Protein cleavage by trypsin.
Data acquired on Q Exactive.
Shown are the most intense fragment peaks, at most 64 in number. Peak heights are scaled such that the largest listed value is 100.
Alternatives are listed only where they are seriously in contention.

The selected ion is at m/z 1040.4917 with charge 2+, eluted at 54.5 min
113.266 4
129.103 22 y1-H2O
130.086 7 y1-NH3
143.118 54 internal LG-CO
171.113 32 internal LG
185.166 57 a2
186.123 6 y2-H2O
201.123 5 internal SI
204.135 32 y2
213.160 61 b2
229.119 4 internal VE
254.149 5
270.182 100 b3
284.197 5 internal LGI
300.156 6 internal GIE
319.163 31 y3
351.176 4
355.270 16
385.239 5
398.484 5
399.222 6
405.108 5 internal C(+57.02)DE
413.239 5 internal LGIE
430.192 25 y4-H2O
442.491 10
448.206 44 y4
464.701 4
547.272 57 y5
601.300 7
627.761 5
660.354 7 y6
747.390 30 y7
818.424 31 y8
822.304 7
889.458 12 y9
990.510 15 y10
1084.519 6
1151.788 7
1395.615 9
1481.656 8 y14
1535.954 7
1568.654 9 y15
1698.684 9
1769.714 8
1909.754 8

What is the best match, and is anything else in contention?
VLGIESSC(+57.02)DETAASIVEDGK [99%]